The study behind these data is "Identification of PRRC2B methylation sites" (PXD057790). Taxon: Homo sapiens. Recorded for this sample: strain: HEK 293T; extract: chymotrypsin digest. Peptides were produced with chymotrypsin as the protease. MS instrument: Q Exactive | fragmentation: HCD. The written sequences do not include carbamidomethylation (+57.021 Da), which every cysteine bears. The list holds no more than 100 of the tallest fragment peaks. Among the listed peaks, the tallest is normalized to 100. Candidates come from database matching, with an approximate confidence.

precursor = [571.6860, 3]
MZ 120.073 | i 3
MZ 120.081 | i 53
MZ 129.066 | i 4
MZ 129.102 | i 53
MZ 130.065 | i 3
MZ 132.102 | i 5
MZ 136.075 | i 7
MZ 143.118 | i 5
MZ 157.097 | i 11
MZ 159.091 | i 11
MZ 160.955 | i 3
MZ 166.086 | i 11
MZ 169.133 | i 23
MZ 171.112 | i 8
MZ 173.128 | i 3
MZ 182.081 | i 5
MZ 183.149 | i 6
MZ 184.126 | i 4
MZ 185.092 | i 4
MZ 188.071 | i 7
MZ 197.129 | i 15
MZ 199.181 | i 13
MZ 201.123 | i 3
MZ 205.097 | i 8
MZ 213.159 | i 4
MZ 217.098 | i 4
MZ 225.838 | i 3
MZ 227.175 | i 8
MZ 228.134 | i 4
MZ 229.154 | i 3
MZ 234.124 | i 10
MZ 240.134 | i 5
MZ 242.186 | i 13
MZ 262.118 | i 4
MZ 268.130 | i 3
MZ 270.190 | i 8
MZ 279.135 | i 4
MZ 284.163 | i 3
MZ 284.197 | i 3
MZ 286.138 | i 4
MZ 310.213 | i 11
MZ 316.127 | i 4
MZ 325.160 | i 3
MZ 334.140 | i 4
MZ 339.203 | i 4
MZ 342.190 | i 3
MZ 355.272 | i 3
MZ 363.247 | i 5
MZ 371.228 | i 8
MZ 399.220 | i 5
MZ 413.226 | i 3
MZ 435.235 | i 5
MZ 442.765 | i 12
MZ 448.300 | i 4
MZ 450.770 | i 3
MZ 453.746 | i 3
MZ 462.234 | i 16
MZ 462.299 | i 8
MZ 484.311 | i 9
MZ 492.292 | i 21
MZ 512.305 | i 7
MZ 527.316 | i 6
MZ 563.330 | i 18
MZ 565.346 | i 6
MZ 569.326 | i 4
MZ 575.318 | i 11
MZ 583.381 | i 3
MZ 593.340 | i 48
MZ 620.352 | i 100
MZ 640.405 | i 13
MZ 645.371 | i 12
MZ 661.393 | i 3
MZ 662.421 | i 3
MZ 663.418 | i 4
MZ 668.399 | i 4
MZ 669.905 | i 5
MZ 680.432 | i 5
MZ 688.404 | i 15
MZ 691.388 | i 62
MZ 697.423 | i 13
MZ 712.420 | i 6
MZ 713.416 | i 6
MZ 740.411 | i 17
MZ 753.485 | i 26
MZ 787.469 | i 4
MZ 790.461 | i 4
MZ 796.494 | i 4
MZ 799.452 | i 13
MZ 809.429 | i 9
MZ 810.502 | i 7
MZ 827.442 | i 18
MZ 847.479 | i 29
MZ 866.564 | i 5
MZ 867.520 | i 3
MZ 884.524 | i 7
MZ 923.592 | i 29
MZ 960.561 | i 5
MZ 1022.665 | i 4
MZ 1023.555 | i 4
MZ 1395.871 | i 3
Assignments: 620.352 = y(6), 691.388 = y(7), 129.102 = internal GV-CO, 120.081 = F immonium, 847.479 = y(9), 923.592 = b(9), 753.485 = b(7), 169.133 = b(3)-H2O++, 492.292 = y(4), 563.330 = y(5), 640.405 = b(6), 199.181 = a(2), 242.186 = internal LK, 166.086 = y(1), 157.097 = internal GV, 462.299 = b(9)++, 270.190 = internal RL, 171.112 = internal IG, 227.175 = b(2), 512.305 = internal PSTII, 143.118 = internal IG-CO, 866.564 = b(8), 960.561 = y(10), 399.220 = internal PSTI, 1022.665 = b(10), 129.066 = internal AG, 228.134 = internal GVA, 185.092 = internal PS, 286.138 = internal PST, 790.461 = y(8), 569.326 = internal PSTIIG, 355.272 = b(3), 284.197 = internal IIG, 342.190 = internal GAGR, 268.130 = internal PST-H2O
Sequence: ILKPSTIIGVAGAGRLF
How sure: firm, 99%
Other contenders: none found
Formula: C80H137N21O20
Calculated monoisotopic mass: 1712.0349 Da
Precursor error: +0.8 ppm
Matched intensity: 56%
Bond coverage: 11 of 16
Observed mass: 1712.036 Da
Residues whose order the peaks leave open: P4-T6, G14-L16